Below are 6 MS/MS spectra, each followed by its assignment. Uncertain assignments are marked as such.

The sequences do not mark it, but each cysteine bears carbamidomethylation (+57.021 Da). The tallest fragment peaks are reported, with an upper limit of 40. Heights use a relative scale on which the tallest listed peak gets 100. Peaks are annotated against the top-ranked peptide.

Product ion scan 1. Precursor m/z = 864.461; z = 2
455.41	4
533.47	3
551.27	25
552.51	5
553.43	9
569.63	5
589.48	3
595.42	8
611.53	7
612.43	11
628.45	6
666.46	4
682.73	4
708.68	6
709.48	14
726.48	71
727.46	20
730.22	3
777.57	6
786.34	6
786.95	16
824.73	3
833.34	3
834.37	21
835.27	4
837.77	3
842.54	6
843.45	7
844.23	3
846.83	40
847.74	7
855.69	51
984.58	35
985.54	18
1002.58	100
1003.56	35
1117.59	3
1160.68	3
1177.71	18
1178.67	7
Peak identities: no assignments
Peptide candidates: not identified

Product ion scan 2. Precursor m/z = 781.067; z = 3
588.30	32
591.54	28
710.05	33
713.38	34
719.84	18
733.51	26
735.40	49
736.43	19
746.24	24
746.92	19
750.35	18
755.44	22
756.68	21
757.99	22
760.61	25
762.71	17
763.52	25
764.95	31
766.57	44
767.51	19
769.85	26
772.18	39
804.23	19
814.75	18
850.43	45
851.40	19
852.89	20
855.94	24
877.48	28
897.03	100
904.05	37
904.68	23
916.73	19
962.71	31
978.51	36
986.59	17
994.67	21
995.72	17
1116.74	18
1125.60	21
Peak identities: no assignments
Peptide candidates: none found

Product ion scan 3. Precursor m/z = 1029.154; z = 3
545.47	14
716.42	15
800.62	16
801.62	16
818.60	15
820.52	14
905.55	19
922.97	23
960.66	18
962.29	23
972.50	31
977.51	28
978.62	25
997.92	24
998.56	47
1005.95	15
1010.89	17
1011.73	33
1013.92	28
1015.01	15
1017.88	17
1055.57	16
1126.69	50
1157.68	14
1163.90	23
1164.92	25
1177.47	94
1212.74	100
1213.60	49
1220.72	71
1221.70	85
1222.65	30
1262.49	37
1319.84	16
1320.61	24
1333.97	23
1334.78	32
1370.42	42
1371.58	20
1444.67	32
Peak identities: no assignments
Peptide candidates: no reliable match

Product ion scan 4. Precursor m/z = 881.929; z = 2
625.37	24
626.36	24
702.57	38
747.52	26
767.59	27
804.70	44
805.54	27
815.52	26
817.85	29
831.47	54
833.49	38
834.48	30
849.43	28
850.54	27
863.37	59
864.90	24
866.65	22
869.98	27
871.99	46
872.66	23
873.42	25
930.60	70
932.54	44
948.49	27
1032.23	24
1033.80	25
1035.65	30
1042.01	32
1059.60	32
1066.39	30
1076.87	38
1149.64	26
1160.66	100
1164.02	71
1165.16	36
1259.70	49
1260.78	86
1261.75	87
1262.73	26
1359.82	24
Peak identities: no assignments
Peptide candidates: no reliable match

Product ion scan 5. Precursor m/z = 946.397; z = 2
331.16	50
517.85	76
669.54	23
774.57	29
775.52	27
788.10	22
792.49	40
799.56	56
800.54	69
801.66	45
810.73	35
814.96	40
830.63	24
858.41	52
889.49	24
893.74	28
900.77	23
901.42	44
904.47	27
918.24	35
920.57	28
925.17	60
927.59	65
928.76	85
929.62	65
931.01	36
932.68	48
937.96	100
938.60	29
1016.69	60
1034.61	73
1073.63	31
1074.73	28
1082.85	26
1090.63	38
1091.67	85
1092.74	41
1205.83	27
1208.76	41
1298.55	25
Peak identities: no assignments
Peptide candidates: unassigned

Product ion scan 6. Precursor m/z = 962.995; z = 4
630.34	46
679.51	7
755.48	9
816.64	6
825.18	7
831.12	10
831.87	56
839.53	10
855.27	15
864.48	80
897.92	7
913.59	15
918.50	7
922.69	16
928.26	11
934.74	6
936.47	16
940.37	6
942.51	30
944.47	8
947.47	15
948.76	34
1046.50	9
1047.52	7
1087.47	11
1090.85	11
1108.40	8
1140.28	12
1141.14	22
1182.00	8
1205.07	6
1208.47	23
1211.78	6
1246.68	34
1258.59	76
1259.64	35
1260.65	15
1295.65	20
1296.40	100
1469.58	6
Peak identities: no assignments
Peptide candidates: no reliable match

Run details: Sample organism: Mus musculus. The instrument used was LTQ Orbitrap Elite. Fragment m/z values are accurate only to about 0.5.